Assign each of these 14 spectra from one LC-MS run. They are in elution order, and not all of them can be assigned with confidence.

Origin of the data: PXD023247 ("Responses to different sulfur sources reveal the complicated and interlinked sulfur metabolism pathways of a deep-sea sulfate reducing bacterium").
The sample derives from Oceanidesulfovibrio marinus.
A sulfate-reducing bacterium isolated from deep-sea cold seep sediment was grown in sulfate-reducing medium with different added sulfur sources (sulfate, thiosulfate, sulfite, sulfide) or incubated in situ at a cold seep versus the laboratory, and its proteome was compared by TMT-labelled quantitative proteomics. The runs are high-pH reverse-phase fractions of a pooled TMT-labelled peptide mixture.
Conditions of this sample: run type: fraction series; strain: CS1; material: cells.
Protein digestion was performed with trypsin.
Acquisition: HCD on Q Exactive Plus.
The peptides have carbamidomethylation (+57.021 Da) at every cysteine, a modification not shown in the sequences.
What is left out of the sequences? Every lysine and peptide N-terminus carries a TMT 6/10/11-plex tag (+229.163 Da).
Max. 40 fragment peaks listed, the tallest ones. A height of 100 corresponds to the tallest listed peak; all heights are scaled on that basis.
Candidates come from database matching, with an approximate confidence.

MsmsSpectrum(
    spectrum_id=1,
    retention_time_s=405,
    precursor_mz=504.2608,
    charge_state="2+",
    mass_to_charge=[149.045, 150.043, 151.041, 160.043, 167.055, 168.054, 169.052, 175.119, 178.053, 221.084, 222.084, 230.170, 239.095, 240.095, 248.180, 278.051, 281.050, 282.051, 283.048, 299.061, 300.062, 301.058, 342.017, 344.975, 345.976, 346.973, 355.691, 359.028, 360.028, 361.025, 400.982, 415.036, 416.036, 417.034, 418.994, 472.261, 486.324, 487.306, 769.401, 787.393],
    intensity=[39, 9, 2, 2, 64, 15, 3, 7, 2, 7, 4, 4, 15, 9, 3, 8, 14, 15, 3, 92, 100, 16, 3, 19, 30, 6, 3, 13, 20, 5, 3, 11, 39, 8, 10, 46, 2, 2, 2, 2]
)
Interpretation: NAVGM(ox)DR [uncertain, 60%]
Observed mass: 1006.507 Da
Fragment assignments:
175.119,y1
230.170,tag ion
239.095,y4-NH3 2+
472.261,precursor-CH4SO 2+
486.324,a3
769.401,b6-CH4SO

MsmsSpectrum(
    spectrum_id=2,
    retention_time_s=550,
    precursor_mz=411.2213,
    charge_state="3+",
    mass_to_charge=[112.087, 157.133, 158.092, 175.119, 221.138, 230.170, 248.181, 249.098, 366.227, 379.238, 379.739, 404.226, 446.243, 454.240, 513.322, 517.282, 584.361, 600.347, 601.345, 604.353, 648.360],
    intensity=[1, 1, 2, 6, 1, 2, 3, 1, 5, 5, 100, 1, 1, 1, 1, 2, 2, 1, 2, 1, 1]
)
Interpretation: SEAPSPTSAR [probable, 90%]
PTMs: only the fixed ones; Precursor mass error: +1.1 ppm; Protein: Molybdenum-pterin-binding protein (DQK91_11315, A0A6P1ZGM8); Observed mass: 1230.642 Da
Fragment assignments:
112.087,imm R-NH3
158.092,y1-NH3
175.119,y1
230.170,tag ion
446.243,b2
517.282,b3

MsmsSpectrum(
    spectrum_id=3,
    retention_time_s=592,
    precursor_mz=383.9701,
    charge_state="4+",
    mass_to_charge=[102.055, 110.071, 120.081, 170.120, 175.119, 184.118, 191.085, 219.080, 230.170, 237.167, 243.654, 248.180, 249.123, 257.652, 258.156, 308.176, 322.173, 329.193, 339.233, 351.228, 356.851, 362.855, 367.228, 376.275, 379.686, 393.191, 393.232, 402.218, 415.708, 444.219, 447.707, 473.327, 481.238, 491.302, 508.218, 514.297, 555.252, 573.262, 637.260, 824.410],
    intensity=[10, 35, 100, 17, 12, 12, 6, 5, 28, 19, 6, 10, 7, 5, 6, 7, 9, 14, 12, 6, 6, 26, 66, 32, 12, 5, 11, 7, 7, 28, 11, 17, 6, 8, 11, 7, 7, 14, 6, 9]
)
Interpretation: DGEGVHHVPK [secure, 99%]
PTMs: only the fixed ones; Precursor mass error: +0.0 ppm; Protein: Nitroreductase (DQK91_11950, A0A6P1ZFG6); Observed mass: 1531.851 Da
Fragment assignments:
102.055,imm E
110.071,imm H
230.170,tag ion
237.167,y2 2+
376.275,y1
402.218,b2
473.327,y2
481.238,b7 2+
824.410,b6

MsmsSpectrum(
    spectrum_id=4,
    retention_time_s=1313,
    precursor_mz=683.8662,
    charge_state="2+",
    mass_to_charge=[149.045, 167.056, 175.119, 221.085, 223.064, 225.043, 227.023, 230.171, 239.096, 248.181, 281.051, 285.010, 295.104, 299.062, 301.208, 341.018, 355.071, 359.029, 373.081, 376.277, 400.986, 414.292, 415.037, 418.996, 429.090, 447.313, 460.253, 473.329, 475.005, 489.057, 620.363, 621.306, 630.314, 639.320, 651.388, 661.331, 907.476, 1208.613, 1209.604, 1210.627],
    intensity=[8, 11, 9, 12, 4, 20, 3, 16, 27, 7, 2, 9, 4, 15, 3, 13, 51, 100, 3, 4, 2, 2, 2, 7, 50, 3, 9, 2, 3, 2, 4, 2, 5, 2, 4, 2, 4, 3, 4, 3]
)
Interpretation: ALSAGYDGVER [probable, 90%]
PTMs: only the fixed ones; Precursor mass error: +6.4 ppm; Observed mass: 1365.718 Da
Fragment assignments:
175.119,y1
230.171,tag ion
301.208,b1
414.292,b2
460.253,y4
473.329,a3
907.476,b7

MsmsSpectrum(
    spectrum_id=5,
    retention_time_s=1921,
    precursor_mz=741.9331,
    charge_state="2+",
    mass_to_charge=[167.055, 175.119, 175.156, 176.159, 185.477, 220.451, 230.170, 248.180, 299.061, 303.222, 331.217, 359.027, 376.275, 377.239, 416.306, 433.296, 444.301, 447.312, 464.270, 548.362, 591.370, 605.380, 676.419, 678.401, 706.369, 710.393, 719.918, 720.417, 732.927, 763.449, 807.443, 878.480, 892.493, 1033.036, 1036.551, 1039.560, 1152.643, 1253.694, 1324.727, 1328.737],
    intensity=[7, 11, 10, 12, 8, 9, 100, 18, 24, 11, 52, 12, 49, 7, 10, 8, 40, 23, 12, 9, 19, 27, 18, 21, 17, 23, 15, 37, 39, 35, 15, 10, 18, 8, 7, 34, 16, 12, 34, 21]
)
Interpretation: TIFESAGTAK [secure, 99%]
PTMs: only the fixed ones; Precursor mass error: +1.4 ppm; Protein: EAL domain-containing protein (E8L03_16040, A0ABX6NKX1); Observed mass: 1481.852 Da
Fragment assignments:
230.170,tag ion
303.222,a1
331.217,b1
376.275,y1
416.306,a2
444.301,b2
447.312,y2
548.362,y3
591.370,b3
605.380,y4
676.419,y5
720.417,b4
732.927,precursor-H2O 2+
763.449,y6
807.443,b5
878.480,b6
892.493,y7
1036.551,b8
1039.560,y8
1152.643,y9

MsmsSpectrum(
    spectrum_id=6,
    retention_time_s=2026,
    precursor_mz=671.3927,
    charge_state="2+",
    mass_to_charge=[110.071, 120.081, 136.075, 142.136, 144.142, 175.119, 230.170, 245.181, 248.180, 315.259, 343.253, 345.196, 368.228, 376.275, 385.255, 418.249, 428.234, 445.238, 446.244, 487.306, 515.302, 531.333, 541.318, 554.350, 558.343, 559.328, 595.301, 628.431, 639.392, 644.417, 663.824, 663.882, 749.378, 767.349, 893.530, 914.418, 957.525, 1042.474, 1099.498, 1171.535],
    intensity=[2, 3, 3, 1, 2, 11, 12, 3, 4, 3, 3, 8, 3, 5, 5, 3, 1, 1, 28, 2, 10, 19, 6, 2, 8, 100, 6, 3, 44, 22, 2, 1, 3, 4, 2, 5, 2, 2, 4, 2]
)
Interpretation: LM(ox)QPLEPLR [probable, 90%]
PTMs: oxidation on M2; Precursor mass error: +1.5 ppm; Observed mass: 1340.771 Da
Fragment assignments:
175.119,y1
230.170,tag ion
315.259,a1
343.253,b1
368.228,y3-NH3
385.255,y3
554.350,b3-CH4SO
639.392,precursor-CH4SO 2+
893.530,b6-CH4SO
957.525,b6

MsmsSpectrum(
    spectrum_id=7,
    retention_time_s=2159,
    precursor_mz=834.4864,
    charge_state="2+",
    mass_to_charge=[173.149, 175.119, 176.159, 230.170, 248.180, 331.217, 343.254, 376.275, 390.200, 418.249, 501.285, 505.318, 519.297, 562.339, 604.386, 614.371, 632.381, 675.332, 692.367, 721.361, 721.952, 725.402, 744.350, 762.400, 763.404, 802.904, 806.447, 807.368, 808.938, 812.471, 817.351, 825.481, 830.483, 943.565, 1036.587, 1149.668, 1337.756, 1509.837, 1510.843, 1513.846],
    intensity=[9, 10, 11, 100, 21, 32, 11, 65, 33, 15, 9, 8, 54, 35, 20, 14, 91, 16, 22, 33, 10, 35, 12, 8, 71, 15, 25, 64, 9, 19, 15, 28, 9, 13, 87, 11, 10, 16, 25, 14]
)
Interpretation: TSTLPTIYGEK [secure, 99%]
PTMs: only the fixed ones; Precursor mass error: +2.1 ppm; Observed mass: 1666.958 Da
Fragment assignments:
230.170,tag ion
331.217,b1
376.275,y1
418.249,b2
501.285,b3-H2O
505.318,y2
519.297,b3
562.339,y3
604.386,a4
614.371,b4-H2O
632.381,b4
725.402,y4
812.471,b6-H2O
825.481,precursor-H2O 2+
830.483,b6
943.565,b7
1036.587,y7
1149.668,y8
1337.756,y10

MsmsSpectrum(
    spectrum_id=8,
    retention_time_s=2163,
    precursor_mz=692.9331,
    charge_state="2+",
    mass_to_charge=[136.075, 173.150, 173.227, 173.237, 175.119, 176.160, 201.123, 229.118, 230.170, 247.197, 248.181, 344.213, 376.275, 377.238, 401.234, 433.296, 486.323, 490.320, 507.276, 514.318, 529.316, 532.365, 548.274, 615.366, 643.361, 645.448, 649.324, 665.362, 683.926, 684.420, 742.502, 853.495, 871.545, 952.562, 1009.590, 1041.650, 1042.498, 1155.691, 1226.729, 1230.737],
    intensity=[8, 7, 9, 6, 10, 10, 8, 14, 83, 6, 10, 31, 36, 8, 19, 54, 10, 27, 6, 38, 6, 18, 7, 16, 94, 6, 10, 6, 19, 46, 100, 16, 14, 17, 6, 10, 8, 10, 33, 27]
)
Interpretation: NGLEPLVGK [secure, 99%]
PTMs: only the fixed ones; Precursor mass error: +1.8 ppm; Protein: CoA protein activase (DQK91_20115, A0A6P1ZAP5); Observed mass: 1383.852 Da
Fragment assignments:
230.170,tag ion
344.213,b1
376.275,y1
401.234,b2
433.296,y2
486.323,a3
514.318,b3
532.365,y3
615.366,a4
643.361,b4
645.448,y4
683.926,precursor-H2O 2+
684.420,precursor-NH3 2+
742.502,y5
853.495,b6
871.545,y6
952.562,b7
1009.590,b8
1041.650,y8

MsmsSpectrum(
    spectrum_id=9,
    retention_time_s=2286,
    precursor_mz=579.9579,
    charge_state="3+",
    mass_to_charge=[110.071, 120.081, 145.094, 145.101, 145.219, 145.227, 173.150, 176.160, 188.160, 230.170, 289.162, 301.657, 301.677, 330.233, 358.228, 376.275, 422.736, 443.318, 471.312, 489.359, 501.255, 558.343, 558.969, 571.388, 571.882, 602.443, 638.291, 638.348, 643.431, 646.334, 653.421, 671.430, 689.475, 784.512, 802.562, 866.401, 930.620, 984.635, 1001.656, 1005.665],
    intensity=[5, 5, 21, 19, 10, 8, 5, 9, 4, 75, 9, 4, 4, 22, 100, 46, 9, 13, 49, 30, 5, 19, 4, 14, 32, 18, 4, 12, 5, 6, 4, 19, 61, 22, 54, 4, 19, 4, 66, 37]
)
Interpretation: FFNPHEVFSDNR [probable, 90%]
PTMs: only the fixed ones; Precursor mass error: +2.6 ppm; Protein: asparagine synthase (glutamine-hydrolyzing) (DQK91_17550, A0A6P1ZE05); Observed mass: 1736.852 Da
Fragment assignments:
110.071,imm H
120.081,imm F
230.170,tag ion
289.162,y2
501.255,b6 2+
638.291,y5
638.348,b3
866.401,y7

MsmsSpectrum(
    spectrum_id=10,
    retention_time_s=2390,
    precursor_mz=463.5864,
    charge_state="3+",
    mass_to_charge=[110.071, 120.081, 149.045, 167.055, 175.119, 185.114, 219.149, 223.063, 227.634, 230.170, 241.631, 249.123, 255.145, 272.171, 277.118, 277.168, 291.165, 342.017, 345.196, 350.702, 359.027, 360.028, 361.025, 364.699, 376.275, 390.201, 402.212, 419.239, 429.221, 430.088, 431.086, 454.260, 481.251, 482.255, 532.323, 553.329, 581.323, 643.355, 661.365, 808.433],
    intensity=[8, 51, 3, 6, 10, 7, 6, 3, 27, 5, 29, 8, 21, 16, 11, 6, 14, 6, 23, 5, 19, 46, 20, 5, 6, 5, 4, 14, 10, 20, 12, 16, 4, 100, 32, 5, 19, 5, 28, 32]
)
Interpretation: DHVFELFPR [probable, 90%]
PTMs: only the fixed ones; Precursor mass error: -5.6 ppm; Observed mass: 1387.737 Da
Fragment assignments:
110.071,imm H
120.081,imm F
175.119,y1
230.170,tag ion
241.631,b2 2+
249.123,internal FE-CO
255.145,y2-NH3
272.171,y2
277.118,internal FE
291.165,b3 2+
345.196,b1
364.699,b4 2+
390.201,internal FEL
402.212,y3-NH3
419.239,y3
429.221,b5 2+
482.255,b2
532.323,y4
553.329,a3
581.323,b3
643.355,y5-H2O
661.365,y5
808.433,y6

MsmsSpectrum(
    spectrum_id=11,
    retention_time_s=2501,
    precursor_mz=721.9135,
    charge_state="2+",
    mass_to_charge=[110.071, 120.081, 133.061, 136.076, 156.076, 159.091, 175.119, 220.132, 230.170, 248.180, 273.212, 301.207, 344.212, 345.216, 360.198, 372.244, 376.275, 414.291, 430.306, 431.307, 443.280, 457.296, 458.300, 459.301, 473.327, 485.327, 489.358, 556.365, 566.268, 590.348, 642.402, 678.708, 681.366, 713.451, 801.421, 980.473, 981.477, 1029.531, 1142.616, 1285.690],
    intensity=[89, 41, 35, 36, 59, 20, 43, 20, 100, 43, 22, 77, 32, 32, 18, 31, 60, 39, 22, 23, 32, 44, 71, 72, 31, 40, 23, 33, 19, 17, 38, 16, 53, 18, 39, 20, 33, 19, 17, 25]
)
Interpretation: AILDALQENAR [secure, 99%]
PTMs: only the fixed ones; Precursor mass error: +2.3 ppm; Protein: Lrp/AsnC family transcriptional regulator (DQK91_15715, A0A6P1ZDJ5); Observed mass: 1441.812 Da
Fragment assignments:
175.119,y1
230.170,tag ion
273.212,a1
301.207,b1
360.198,y3
414.291,b2
642.402,b4
801.421,y7
1029.531,y9
1142.616,y10

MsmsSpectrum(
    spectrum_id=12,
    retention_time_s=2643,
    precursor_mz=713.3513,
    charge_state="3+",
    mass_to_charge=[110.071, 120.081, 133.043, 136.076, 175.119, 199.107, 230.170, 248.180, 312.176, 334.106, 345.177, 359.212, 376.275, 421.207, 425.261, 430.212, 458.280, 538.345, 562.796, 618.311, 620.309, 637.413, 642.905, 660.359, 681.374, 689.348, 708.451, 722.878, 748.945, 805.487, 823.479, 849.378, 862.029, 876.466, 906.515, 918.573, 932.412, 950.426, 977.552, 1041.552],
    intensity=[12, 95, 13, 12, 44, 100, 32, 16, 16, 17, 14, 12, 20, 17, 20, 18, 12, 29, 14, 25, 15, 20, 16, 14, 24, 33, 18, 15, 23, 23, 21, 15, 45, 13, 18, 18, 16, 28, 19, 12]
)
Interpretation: LCDACTFAM(ox)DAVLLHR [secure, 98%]
PTMs: oxidation on M9; Precursor mass error: -0.0 ppm; Protein: HEPN domain-containing protein (DQK91_14955, A0A6P1ZI50); Observed mass: 2137.032 Da
Fragment assignments:
110.071,imm H
120.081,imm F
133.043,imm C(cam)
175.119,y1
230.170,tag ion
312.176,y2
334.106,internal AM(ox)D
425.261,y3
538.345,y4
618.311,b3
637.413,y5
689.348,b4
708.451,y6
823.479,y7
849.378,b5
906.515,y8-CH4SO
932.412,b6-H2O
950.426,b6
977.552,y9-CH4SO
1041.552,y9

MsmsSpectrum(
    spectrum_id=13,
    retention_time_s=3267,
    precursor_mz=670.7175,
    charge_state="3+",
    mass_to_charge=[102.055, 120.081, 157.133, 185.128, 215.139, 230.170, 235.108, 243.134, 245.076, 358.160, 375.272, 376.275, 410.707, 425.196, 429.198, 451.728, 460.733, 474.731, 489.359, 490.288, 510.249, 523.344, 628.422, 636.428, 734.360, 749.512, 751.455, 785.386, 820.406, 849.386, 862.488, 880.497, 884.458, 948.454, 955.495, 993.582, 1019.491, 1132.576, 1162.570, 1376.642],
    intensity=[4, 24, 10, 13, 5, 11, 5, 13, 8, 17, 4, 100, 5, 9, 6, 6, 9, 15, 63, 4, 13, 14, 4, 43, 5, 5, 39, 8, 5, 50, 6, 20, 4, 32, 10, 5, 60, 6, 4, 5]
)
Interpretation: SLGM(ox)DALDGGVILFK [probable, 90%]
PTMs: oxidation on M4; Precursor mass error: +1.7 ppm; Protein: UDP-N-acetylmuramoyl-tripeptide--D-alanyl-D-alanine ligase (murF, A0ABX6NGI0); Observed mass: 2009.131 Da
Fragment assignments:
120.081,imm F
230.170,tag ion
376.275,y1
523.344,y2
636.428,y3
749.512,y4
820.406,b6
1162.570,b10
Apparently also in the isolation window: LM(ox)EDDVALEDFLK, charge 3, m/z 671.36; its peaks: y2 489.359, b2 490.288, b4 734.360, y4 751.455, b5 849.386, y5 880.497, b6 948.454, y6 993.582, b7 1019.491, b8 1132.576, b10 1376.642

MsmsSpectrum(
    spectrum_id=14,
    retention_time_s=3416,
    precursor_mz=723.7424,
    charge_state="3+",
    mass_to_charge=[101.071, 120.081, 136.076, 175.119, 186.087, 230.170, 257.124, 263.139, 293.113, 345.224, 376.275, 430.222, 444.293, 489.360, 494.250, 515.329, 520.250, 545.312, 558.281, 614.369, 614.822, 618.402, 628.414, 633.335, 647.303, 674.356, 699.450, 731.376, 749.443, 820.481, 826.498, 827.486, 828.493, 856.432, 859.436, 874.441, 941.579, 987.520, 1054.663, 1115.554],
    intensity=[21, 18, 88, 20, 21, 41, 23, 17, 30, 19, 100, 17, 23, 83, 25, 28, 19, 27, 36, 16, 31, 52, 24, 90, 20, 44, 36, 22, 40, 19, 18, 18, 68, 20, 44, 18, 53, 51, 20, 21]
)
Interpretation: LSDEGQQQLIEALAVVAR [secure, 99%]
PTMs: only the fixed ones; Precursor mass error: +2.3 ppm; Observed mass: 2168.205 Da
Fragment assignments:
101.071,imm Q
175.119,y1
230.170,tag ion
345.224,y3
444.293,y4
515.329,y5
545.312,b3
628.414,y6
674.356,b4
699.450,y7
731.376,b5
828.493,y8
859.436,b6
941.579,y9
1054.663,y10
1115.554,b8